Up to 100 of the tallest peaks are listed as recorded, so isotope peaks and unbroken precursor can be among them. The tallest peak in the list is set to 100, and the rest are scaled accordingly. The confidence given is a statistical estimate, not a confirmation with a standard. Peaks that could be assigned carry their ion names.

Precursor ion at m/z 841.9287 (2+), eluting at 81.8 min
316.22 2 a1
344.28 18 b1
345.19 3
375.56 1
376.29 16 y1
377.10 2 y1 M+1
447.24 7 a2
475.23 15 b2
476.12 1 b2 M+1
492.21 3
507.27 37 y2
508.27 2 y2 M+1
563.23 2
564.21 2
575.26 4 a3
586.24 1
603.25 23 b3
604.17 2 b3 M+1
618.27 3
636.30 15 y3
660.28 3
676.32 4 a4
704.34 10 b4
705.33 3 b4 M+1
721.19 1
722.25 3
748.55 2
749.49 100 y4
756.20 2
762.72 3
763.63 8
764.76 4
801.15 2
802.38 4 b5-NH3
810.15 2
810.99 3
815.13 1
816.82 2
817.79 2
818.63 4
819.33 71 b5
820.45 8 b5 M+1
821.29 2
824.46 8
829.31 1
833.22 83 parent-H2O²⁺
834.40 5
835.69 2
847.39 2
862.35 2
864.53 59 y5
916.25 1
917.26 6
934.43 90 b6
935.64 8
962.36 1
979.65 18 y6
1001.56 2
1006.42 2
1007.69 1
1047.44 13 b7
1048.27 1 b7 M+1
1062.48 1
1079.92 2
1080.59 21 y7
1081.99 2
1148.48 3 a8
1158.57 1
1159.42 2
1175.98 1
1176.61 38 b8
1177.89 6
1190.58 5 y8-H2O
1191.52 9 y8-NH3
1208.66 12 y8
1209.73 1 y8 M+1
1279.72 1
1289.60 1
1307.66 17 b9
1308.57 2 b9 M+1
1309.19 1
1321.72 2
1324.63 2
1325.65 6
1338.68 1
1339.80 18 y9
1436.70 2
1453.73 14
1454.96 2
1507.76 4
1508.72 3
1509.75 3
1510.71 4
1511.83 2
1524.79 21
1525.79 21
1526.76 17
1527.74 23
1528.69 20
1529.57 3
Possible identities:
#1 (tmt)-NMQTDDLEMK(tmt) [99%]
Chemical formula: C64[13C]8H121N15[15N]2O24S2 | Explained intensity: 73% | Source protein: Adaptor protein complex 1/2 (AP-1/2) (PAPYR_2423, A0ABQ8UQC8) | Taxon: Paratrimastix pyriformis | Neutral mass: 1681.843 Da | Stretches of unproven order: none

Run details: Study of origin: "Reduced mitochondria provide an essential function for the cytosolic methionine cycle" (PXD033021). Species sampled: Paratrimastix pyriformis. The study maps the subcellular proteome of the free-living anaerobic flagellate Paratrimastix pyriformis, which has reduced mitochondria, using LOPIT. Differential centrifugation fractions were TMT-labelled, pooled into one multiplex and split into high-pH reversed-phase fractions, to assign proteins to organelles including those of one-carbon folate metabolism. Sample conditions: material: cells; tmt channels: differential centrifugation subcellular fractions (LOPIT). The proteins were cleaved with trypsin. The mass spectrometer used was Orbitrap Fusion, with CID as the fragmentation method. Low-resolution MS/MS; allow 0.5 m/z on fragment masses.